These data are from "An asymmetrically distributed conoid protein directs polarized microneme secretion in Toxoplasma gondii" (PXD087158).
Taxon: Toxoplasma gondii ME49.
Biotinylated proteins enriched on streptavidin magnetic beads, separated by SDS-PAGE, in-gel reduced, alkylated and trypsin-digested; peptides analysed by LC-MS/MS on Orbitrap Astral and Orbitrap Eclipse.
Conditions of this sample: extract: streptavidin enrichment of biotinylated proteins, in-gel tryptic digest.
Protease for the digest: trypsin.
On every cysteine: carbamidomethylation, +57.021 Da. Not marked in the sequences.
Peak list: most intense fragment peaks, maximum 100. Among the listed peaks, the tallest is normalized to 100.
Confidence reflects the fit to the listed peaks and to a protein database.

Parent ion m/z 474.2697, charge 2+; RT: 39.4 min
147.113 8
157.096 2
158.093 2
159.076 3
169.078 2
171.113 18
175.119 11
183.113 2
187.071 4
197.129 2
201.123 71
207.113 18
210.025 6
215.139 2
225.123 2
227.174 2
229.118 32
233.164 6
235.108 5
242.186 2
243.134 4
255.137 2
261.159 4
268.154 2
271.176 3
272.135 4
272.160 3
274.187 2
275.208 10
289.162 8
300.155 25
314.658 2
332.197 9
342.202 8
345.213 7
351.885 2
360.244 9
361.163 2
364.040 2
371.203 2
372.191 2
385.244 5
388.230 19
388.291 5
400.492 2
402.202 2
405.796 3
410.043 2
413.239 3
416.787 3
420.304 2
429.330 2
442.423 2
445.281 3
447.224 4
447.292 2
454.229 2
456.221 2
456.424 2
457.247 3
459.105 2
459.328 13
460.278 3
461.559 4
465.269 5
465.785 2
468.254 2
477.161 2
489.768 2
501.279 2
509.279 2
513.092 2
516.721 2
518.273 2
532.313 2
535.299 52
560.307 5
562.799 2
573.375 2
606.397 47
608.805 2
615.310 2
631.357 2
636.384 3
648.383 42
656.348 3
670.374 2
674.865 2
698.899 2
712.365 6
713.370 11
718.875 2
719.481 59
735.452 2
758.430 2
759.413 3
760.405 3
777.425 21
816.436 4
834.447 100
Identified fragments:
y1 175.12
y2 289.16
y3 388.23
y4 535.30
y4++ 268.15
y5 648.38
y6 777.43
y7 834.45
b2 171.11
b3 300.16
b4 413.24
b5 560.31
y1-NH3 158.09
y2-NH3 272.14
y3-NH3 371.20
y4-NH3 518.27
y5-NH3 631.36
y6-H2O 759.41
y6-NH3 760.41
y7-H2O 816.44
a3 272.16
a4 385.24
a5 532.31
parent-H2O++ 465.27
int GE-CO 159.08
int GE 187.07
int EL-CO 215.14
int EL-H2O 225.12
int LF-CO 233.16
int EL 243.13
int LF 261.16
int GELF 447.22
Candidate: IGELFVNR
ID confidence: 99%
Modifications: none | Monoisotopic mass: 946.5236 Da | Precursor mass error: +1.3 ppm | From protein: YagE family protein (TGME49_268630, A0A125YNR4) | Measured neutral mass: 946.525 Da | Order not shown by the fragments: none